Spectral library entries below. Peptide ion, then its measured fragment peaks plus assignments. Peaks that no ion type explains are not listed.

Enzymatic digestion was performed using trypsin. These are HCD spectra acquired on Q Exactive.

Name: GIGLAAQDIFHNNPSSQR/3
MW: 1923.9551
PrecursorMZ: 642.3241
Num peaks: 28
110.072 56 imm H
120.081 36 imm F
143.118 100 a2
171.113 37 b2
175.119 12 y1
228.135 42 b3
242.149 13 internal GLA
315.130 7 internal AQD
386.168 9 internal AAQD
470.224 12 y8++
543.757 8 y9++
574.297 22 y5
600.295 8 y10++
657.815 11 y11++
688.339 14 y6
713.337 23 y12-NH3++
721.839 9 y12++
757.361 39 y13++
784.371 14 y7-H2O
792.880 63 y14++
802.379 29 y7
849.427 7 y15++
869.428 8 y16-NH3++
877.935 38 y16++
939.441 32 y8
1086.509 30 y9
1199.585 7 y10
1314.624 9 y11
Estimated confidence: 0.99

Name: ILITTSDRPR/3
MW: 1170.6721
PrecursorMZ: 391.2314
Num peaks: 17
175.120 22 y1
199.181 68 a2
214.640 20 y3++
215.139 12 y3++ isotope
227.176 23 b2
272.172 11 y2
366.193 6 y6++
416.718 42 y7++
428.273 11 y3
450.764 9 b8++
473.260 100 y8++
499.287 6 b9++
529.802 50 y9++
613.308 6 y5-NH3
731.382 9 y6
815.400 10 y7-NH3
832.427 9 y7
Estimated confidence: 0.99